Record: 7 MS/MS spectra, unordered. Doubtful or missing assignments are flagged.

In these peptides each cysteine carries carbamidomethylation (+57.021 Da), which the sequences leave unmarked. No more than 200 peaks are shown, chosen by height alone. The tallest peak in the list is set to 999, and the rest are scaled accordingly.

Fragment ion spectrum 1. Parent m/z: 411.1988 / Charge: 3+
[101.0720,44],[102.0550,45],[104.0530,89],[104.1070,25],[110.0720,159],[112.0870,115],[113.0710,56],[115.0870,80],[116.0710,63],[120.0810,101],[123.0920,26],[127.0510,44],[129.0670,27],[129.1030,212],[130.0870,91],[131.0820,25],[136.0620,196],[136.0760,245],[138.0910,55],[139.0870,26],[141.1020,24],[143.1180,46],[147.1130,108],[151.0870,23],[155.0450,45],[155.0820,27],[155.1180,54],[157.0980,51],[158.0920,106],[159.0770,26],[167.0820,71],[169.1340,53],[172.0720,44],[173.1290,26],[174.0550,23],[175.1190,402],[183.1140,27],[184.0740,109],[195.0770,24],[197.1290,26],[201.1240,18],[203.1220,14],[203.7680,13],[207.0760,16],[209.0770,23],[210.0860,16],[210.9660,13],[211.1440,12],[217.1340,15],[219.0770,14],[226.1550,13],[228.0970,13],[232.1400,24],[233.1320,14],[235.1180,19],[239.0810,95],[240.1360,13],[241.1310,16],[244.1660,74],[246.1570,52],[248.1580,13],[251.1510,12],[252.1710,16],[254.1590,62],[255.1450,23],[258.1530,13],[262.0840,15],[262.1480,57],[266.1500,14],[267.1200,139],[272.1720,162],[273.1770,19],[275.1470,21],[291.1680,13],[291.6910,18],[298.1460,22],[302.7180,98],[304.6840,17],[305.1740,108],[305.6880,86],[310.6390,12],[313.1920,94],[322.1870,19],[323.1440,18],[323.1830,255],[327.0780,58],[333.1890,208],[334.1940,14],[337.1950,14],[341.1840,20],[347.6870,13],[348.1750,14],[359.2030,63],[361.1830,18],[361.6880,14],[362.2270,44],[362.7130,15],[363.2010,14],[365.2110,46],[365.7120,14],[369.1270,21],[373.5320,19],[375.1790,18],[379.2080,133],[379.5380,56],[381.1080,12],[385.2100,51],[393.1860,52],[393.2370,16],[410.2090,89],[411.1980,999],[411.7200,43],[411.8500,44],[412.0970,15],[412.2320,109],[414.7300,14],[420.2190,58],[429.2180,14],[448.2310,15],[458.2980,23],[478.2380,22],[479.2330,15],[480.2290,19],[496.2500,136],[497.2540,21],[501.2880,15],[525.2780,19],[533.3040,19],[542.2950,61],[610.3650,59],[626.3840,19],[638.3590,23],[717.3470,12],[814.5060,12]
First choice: TRTPS(ph)IYSAR, 0.90 / TRT(ph)PSIYSAR, 0.05
Localization is not certain.
Elemental formula: C49H83N16O19P
Monoisotopic mass: 1230.5758 Da
Matched intensity: 34%
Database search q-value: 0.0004
Residues the ladder does not order: T1-R2, P4-S5
Fragment assignments, taking the likeliest candidate: imm(R-NH3) (112.0870); imm(Y) (136.0760); y1-NH3 (158.0920); y1 (175.1190); b2-NH3 (241.1310); y2 (246.1570); b2 (258.1530); y5++ (305.1740); y3 (333.1890); y3 iso1 (334.1940); b3 (359.2030); precursor+++ (411.1980); y4-H2O (478.2380); y4-NH3 (479.2330); y4 (496.2500); y4 iso1 (497.2540); b5-H3PO4 (525.2780); b6-H3PO4 (638.3590)

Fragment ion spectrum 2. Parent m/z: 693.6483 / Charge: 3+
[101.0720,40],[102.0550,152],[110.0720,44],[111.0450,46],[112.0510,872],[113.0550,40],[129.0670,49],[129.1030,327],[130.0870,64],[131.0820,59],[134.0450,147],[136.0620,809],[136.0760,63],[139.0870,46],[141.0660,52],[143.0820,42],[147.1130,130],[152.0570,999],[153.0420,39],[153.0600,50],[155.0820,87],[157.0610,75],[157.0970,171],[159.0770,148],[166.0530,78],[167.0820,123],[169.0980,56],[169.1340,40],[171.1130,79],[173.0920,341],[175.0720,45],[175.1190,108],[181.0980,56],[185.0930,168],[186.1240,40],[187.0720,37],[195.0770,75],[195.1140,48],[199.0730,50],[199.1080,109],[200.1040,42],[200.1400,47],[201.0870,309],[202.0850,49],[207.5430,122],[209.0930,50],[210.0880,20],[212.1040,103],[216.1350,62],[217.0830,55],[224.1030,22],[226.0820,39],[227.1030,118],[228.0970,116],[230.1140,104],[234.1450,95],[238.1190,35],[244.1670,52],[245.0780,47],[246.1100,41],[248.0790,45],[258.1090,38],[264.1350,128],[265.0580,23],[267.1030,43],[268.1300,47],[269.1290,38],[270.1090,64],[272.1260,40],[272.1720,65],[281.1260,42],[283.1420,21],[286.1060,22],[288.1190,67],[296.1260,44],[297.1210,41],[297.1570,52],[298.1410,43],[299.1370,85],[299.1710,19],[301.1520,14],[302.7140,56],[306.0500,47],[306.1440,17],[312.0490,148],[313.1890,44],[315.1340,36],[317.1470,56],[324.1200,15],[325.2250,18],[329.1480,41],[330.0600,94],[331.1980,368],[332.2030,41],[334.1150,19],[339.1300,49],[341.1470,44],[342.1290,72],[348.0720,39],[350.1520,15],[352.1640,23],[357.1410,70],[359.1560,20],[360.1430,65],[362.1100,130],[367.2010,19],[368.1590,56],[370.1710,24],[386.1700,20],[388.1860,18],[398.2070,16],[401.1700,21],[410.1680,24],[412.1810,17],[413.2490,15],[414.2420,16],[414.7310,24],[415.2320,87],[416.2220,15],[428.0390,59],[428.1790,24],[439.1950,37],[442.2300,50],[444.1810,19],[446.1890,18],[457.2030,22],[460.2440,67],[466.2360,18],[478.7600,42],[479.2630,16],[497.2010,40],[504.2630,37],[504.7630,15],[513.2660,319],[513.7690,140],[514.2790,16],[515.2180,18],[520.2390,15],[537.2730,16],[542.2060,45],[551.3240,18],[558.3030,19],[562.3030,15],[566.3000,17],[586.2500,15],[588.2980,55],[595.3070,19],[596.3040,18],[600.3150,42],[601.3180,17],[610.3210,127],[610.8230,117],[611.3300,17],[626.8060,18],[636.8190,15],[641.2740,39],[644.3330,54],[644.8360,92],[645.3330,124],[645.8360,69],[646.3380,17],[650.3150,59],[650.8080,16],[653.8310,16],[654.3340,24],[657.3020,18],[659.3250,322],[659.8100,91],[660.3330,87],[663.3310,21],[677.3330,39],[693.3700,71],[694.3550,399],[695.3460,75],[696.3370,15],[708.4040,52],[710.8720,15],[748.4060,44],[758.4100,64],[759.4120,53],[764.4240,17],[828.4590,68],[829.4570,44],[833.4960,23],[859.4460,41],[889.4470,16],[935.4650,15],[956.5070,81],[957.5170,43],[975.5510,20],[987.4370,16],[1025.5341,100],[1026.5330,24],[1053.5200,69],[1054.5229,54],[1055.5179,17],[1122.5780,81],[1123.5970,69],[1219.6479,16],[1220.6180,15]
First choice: AESSASAASPPS(ph)PTVAQEPSK, 0.98
Elemental formula: C83H136N23O37P
Monoisotopic mass: 2077.9205 Da
Matched intensity: 31%
Residues the ladder does not order: A1-E2, S4-A5, S6-S12, V15-A16
Fragment assignments: imm(Q) (101.0720); imm(E) (102.0550); y1-H2O (129.1030); y1-NH3 (130.0870); y1 (147.1130); y3-H2O++ (157.0970); a2 (173.0920); b2 (201.0870); internal ASA-H2O (212.1040); y2-H2O (216.1350); internal SSA-H2O (228.0970); internal ASA (230.1140); y2 (234.1450); internal SSA (246.1100); b3-H2O (270.1090); b3 (288.1190); internal VAQ (299.1710); internal ASAA (301.1520); y3-H2O (313.1890); internal SASA (317.1470); internal AQE (329.1480); y3 (331.1980); y3 iso1 (332.2030); b4-H2O (357.1410); internal PPS(ph) (362.1100); b5-H2O (428.1790); y4-H2O (442.2300); b5 (446.1890); y4 (460.2440); y9++ (478.7600); y9++ iso1 (479.2630); y10-H3PO4++ (513.2660); y10-H3PO4++ iso1 (513.7690); b7-H2O (586.2500); y5 (588.2980); y12-H3PO4++ (610.3210); y12-H3PO4++ iso1 (610.8230); y12-H3PO4++ iso2 (611.3300); y13-H3PO4++ (653.8310); y13-H3PO4++ iso1 (654.3340); y7 (758.4100); y7 iso1 (759.4120); y8 (859.4460); y9 (956.5070); y9 iso1 (957.5170); y10-H3PO4 (1025.5341); y10-H3PO4 iso1 (1026.5330); y11-H3PO4 (1122.5780)

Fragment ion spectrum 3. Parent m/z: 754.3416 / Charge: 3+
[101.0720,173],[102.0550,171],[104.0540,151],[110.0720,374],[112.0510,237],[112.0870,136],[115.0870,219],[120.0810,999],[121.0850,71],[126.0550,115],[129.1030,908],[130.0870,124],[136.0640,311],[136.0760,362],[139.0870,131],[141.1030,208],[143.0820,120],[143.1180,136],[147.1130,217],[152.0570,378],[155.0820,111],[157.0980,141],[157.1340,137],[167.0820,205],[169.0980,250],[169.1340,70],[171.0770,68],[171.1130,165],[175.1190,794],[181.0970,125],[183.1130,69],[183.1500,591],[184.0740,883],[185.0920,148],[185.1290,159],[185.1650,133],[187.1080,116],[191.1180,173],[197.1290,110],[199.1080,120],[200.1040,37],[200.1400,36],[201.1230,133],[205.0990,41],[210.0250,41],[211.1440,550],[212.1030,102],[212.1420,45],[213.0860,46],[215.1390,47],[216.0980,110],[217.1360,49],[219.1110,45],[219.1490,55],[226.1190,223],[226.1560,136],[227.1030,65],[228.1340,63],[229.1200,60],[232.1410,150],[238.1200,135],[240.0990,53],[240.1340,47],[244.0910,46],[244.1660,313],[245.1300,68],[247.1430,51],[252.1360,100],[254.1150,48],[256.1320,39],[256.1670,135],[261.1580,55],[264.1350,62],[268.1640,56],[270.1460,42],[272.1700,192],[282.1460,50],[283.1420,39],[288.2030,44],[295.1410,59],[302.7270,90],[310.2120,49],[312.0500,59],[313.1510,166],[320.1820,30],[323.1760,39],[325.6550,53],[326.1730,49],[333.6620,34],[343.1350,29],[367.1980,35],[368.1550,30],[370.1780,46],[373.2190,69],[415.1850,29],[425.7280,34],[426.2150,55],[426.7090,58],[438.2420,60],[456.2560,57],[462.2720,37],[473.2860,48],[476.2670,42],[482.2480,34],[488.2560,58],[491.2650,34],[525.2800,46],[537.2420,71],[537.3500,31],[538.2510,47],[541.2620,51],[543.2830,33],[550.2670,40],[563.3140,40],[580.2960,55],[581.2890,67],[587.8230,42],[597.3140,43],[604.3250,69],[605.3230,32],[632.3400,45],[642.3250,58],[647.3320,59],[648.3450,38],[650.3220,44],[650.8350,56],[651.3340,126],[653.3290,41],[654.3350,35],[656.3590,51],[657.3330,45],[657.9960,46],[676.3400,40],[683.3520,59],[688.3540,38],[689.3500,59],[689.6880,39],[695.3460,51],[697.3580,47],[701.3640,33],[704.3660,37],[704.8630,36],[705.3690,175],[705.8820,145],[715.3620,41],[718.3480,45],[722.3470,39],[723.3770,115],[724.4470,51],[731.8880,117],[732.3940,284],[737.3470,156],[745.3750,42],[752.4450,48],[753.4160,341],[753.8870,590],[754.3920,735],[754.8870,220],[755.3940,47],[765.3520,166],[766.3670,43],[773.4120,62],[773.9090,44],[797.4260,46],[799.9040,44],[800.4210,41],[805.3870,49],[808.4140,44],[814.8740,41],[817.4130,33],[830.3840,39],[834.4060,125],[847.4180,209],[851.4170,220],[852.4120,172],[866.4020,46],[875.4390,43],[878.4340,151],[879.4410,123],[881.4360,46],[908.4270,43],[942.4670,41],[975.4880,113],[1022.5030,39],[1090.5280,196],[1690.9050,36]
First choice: T(ph)M(ox)SDKTSNPLDKDQMQGLR, 0.40 / TM(ox)S(ph)DKTSNPLDKDQMQGLR, 0.20 / TM(ox)SDKTS(ph)NPLDKDQMQGLR, 0.15 / TM(ox)SDKT(ph)SNPLDKDQMQGLR, 0.15
Localization is not certain.
Fragment assignments, taking the likeliest candidate: imm(Q) (101.0720); imm(M) (104.0540); imm(R-NH3) (112.0870); y1 (175.1190); y2 (288.2030); y4-NH3 (456.2560); y4 (473.2860); y8++ (488.2560); b10-H3PO4++ (537.2420); y5 (604.3250); y5 iso1 (605.3230); y11-NH3++ (642.3250); y11++ (650.8350); y6-NH3 (715.3620); y6 (732.3940); y7-NH3 (830.3840); y7 (847.4180); y8 (975.4880); y9 (1090.5280)

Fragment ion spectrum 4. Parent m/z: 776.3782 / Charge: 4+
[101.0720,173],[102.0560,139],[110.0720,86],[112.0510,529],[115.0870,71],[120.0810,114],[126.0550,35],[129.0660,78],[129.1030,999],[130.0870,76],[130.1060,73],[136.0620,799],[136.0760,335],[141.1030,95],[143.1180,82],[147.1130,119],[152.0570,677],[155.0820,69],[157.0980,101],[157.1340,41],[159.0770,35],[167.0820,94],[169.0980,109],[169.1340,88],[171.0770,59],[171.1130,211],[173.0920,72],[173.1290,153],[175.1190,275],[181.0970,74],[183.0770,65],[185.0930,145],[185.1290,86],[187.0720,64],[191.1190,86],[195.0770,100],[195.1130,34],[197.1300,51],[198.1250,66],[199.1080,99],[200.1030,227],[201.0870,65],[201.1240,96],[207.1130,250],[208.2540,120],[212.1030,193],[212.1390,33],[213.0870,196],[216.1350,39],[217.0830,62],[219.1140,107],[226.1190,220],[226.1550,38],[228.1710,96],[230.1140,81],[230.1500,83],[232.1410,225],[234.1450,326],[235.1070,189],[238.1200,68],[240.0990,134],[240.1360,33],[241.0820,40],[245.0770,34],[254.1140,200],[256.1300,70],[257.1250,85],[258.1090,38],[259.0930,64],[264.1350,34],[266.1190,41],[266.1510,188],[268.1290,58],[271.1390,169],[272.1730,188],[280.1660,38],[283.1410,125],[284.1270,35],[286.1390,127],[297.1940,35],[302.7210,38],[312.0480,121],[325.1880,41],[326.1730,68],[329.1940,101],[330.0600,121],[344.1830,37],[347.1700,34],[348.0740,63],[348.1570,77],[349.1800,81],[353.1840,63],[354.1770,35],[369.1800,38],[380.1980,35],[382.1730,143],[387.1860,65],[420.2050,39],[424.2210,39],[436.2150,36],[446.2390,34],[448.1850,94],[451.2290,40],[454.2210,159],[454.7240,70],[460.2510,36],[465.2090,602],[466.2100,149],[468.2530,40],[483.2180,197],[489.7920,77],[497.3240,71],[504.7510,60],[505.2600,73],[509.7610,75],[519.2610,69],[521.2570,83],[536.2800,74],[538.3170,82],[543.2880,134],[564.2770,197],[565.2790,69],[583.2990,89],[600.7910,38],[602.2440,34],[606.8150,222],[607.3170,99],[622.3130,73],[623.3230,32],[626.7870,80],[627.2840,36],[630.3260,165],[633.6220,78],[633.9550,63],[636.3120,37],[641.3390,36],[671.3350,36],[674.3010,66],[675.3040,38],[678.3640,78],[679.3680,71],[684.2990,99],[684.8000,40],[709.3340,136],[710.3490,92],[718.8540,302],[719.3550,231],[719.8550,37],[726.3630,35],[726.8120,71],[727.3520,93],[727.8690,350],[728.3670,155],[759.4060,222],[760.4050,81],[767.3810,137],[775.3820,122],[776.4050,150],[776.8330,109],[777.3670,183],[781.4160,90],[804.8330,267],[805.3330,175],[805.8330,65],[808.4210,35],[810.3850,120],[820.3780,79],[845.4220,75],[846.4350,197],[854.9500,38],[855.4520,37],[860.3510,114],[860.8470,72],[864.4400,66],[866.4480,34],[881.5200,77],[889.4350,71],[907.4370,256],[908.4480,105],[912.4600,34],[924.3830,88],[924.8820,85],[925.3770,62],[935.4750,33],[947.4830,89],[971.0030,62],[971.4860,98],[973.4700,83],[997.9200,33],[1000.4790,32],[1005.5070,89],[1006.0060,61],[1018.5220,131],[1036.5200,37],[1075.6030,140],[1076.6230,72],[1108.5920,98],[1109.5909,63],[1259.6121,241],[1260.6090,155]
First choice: (pyro)-QAAQTVADVKS(ph)PVQQTKPSPAPTSTTADSK, 0.80 / (pyro)-QAAQTVADVKSPVQQT(ph)KPSPAPTSTTADSK, 0.05 / anything else, 0.15
Localization is not certain.
Fragment assignments, taking the likeliest candidate: imm(Q) (101.0720); y1-H2O (129.1030); y1-NH3 (130.0870); y1-H2O iso1 (130.1060); y1 (147.1130); a2 (155.0820); b2 (183.0770); y2-H2O (216.1350); a3 (226.1190); y2 (234.1450); b3 (254.1140); a4 (354.1770); b4 (382.1730); y4 (420.2050); y9++ (454.2210); y9++ iso1 (454.7240); b5-H2O (465.2090); b5-H2O iso1 (466.2100); b5 (483.2180); y5 (521.2570); b6-H2O (564.2770); b6-H2O iso1 (565.2790); y7 (709.3340); y8 (810.3850); y9-H2O (889.4350); y9 (907.4370); y9 iso1 (908.4480); y19++ (971.0030); y13 (1259.6121); y13 iso1 (1260.6090)

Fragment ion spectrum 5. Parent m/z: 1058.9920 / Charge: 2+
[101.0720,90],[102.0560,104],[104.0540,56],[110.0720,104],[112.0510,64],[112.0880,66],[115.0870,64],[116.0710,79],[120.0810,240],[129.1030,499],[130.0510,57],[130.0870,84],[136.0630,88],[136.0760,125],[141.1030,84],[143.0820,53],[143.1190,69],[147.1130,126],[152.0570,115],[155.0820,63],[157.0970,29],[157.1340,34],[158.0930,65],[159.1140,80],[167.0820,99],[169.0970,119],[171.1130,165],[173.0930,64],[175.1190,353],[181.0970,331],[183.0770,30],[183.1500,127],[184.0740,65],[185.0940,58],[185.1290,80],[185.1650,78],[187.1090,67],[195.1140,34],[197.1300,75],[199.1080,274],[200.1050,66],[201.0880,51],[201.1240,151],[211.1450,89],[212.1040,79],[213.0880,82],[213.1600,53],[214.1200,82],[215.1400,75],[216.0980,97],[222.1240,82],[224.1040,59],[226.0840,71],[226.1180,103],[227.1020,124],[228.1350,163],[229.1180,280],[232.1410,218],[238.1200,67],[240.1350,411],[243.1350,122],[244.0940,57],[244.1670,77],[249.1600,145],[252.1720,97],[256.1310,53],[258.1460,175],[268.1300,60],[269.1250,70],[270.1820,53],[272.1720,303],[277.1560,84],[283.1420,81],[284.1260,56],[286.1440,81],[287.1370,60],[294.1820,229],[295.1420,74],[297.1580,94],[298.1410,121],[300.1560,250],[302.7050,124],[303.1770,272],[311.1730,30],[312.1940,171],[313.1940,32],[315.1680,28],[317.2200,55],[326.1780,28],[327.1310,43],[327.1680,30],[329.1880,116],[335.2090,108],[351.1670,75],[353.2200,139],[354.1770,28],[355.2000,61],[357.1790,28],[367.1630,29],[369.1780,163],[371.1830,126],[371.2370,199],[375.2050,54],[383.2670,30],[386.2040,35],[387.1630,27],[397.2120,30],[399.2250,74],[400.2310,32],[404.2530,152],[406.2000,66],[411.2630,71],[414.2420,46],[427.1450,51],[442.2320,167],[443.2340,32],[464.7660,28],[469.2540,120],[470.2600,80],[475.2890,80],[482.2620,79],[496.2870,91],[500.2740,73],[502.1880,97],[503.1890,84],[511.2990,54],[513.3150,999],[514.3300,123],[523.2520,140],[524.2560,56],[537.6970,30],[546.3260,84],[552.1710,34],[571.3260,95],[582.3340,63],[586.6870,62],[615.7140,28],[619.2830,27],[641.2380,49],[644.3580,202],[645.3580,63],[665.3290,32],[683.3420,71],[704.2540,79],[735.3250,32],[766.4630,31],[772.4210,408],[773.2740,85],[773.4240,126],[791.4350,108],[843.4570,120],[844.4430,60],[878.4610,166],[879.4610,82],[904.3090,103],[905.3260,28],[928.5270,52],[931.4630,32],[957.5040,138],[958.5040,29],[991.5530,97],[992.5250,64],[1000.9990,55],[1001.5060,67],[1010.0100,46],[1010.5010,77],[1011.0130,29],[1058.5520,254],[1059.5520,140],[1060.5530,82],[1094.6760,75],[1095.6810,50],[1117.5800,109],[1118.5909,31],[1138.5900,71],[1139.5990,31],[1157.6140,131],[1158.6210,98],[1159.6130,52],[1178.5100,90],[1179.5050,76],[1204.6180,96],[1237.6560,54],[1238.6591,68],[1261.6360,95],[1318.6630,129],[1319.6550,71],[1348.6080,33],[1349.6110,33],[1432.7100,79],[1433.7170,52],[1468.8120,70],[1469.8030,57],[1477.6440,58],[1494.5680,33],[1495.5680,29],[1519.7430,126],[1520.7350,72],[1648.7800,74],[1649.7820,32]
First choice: EKLESNGGSGS(ph)LSFMPIAGR, 0.75 / EKLESNGGS(ph)GSLSFMPIAGR, 0.20
Localization is not certain.
Fragment assignments, taking the likeliest candidate: a1 (102.0560); imm(M) (104.0540); imm(R-NH3) (112.0880); imm(F) (120.0810); y1-NH3 (158.0930); y1 (175.1190); y2 (232.1410); b2-H2O (240.1350); b2 (258.1460); y3 (303.1770); b3-H2O (353.2200); b3 (371.2370); b4-H2O (482.2620); y5-NH3 (496.2870); b4 (500.2740); y5 (513.3150); y6 (644.3580); y6 iso1 (645.3580); b6-H2O (683.3420); y7 (791.4350); y8 (878.4610); y8 iso1 (879.4610); y9 (991.5530); precursor-H3PO4++ (1010.0100); y11-H3PO4 (1117.5800); y11-H3PO4 iso1 (1118.5909); y12-H3PO4 (1204.6180); y13-H3PO4 (1261.6360); y14-H3PO4 (1318.6630); y14-H3PO4 iso1 (1319.6550); y15-H3PO4 (1432.7100); y15-H3PO4 iso1 (1433.7170); y16-H3PO4 (1519.7430); y16-H3PO4 iso1 (1520.7350); y17-H3PO4 (1648.7800); y17-H3PO4 iso1 (1649.7820)

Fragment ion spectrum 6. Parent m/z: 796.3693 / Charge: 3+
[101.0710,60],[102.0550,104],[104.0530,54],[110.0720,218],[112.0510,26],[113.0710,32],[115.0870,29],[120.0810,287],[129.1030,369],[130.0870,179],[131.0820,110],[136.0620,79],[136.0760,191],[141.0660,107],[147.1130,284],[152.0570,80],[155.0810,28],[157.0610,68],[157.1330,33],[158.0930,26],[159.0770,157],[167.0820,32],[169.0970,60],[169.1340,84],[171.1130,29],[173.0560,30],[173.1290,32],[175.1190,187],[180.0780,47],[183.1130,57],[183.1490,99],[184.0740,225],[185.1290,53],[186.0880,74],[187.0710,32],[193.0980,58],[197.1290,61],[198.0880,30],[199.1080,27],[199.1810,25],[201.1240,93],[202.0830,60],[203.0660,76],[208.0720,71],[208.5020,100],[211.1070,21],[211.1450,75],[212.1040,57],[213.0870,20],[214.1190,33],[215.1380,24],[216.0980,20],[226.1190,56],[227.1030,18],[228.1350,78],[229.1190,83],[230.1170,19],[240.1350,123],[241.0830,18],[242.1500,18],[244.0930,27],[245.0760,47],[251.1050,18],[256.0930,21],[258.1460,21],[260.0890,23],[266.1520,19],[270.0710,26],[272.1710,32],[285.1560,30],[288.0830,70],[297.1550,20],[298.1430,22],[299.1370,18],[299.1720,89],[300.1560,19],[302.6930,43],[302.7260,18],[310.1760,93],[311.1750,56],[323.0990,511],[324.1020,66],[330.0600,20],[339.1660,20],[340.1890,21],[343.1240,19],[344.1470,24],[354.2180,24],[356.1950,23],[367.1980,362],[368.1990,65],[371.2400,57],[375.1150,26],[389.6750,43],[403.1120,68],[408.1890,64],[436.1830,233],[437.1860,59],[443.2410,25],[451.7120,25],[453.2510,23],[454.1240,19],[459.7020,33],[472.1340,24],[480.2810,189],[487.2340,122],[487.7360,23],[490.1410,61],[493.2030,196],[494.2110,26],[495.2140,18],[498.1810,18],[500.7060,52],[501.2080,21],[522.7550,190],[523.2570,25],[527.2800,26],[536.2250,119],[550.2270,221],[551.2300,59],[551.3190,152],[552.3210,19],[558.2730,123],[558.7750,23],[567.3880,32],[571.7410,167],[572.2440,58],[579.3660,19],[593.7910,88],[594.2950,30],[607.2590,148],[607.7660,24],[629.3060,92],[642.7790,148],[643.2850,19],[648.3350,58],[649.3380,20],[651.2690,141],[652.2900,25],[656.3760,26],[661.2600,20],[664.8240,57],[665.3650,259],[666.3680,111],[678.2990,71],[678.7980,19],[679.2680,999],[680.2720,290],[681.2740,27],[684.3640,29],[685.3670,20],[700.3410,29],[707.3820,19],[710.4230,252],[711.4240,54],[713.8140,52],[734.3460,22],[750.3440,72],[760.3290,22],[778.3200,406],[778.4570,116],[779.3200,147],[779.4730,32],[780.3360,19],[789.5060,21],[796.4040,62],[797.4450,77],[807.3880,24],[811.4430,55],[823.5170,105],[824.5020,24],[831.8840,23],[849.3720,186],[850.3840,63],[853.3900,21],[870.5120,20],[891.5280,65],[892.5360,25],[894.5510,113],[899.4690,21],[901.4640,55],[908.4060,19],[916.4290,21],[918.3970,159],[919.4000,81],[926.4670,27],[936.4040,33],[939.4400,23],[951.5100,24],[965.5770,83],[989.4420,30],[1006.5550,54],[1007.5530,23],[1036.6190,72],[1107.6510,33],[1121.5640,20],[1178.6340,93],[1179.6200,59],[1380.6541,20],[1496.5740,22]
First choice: TGVHYAQPYLT(ph)PATS(ph)PLSAPR, 0.60 / TGVHYAQPYLT(ph)PAT(ph)SPLSAPR, 0.15 / TGVHYAQPYLTPAT(ph)S(ph)PLSAPR, 0.05 / anything else, 0.20
Localization is not certain.
Fragment assignments, taking the likeliest candidate: imm(Q) (101.0710); imm(H) (110.0720); a2 (131.0820); imm(Y) (136.0760); b2-H2O (141.0660); y1-NH3 (158.0930); b2 (159.0770); y1 (175.1190); b3-H2O (240.1350); b3 (258.1460); y2 (272.1710); b5 (558.2730); b6 (629.3060); y7 (807.3880)

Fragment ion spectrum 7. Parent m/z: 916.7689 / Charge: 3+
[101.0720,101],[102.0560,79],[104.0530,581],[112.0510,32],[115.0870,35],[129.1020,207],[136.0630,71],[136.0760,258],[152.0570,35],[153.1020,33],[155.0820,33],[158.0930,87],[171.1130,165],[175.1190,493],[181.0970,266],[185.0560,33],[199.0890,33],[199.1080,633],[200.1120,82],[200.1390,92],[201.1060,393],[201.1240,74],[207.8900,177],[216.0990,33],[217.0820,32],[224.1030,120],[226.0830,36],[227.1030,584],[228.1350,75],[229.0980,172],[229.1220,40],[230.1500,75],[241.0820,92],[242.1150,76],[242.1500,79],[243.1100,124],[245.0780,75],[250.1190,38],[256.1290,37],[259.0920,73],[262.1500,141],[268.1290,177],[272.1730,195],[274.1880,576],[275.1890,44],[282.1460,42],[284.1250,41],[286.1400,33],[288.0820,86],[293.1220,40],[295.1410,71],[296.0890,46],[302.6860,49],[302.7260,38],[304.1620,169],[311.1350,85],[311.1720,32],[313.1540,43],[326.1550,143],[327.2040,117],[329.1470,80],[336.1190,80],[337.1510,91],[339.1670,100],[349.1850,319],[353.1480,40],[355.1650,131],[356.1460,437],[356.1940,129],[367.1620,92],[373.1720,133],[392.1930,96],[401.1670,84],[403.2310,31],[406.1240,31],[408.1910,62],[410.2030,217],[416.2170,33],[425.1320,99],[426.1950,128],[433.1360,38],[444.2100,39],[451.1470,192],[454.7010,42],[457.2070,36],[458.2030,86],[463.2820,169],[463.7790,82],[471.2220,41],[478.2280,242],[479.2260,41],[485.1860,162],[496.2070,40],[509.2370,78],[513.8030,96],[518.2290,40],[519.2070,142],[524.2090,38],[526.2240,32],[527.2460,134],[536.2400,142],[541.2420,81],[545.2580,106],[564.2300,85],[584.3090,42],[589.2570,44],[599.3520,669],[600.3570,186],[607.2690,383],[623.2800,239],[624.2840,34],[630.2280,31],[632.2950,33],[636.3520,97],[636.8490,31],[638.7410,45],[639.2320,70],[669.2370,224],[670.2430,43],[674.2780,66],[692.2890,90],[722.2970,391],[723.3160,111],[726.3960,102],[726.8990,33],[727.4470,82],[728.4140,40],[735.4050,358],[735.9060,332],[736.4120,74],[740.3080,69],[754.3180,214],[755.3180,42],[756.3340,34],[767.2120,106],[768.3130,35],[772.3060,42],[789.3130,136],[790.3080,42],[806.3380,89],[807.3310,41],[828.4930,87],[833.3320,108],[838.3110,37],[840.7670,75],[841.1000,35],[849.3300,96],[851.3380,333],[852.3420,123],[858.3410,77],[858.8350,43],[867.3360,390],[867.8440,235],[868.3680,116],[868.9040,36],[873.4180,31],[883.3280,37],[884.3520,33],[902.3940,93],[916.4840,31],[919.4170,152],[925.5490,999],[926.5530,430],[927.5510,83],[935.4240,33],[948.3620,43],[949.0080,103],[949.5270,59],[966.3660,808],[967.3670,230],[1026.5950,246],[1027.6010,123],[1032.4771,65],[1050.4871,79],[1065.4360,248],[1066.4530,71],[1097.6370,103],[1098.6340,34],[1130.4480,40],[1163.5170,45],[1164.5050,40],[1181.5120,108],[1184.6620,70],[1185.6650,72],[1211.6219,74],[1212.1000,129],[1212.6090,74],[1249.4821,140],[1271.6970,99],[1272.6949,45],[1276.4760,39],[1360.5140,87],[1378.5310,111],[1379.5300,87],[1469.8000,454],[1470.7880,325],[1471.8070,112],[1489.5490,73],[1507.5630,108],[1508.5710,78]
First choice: MPPSQSGS(ph)PGSSVPTSSATPTKPVEVR, 0.65 / MPPSQS(ph)GSPGSSVPTSSATPTKPVEVR, 0.30 / MPPS(ph)QSGSPGSSVPTSSATPTKPVEVR, 0.05
Localization is not certain.
Fragment assignments, taking the likeliest candidate: imm(Q) (101.0720); imm(E) (102.0560); imm(M) (104.0530); y1-NH3 (158.0930); y1 (175.1190); a2 (201.1060); internal PGS-H2O (224.1030); b2 (229.0980); internal PGS (242.1150); internal PTS-H2O (268.1290); y2 (274.1880); y2 iso1 (275.1890); internal PPS (282.1460); internal PTS (286.1400); internal PSQ-H2O (295.1410); internal PSQ (313.1540); b3 (326.1550); internal PTK (327.2040); internal PGSS (329.1470); internal PTSS (373.1720); y3 (403.2310); internal PPSQ (410.2030); internal PTSSA (444.2100); internal PSQSG (457.2070); y8++ (463.2820); y8++ iso1 (463.7790); y9++ (513.8030); b5 (541.2420); internal PTSSAT (545.2580); y5 (599.3520); y5 iso1 (600.3570); y12++ (636.3520); y12++ iso1 (636.8490); y14-H2O++ (726.3960); y14-H2O++ iso1 (726.8990); y6 (727.4470); y14++ (735.4050); y14++ iso1 (735.9060); y14++ iso2 (736.4120); b8-H3PO4 (754.3180); b8-H3PO4 iso1 (755.3180); y7 (828.4930); y8 (925.5490); y8 iso1 (926.5530); y8 iso2 (927.5510); y19++ (949.0080); y9 (1026.5950); y9 iso1 (1027.6010); y10 (1097.6370); y10 iso1 (1098.6340); y11 (1184.6620); y11 iso1 (1185.6650); y25-H3PO4++ (1211.6219); y12 (1271.6970); y12 iso1 (1272.6949); y14 (1469.8000)

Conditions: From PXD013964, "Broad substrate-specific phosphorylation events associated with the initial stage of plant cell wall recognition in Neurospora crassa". The analysed material came from Neurospora crassa. Digestion of the proteins employed trypsin. MS used: Q Exactive.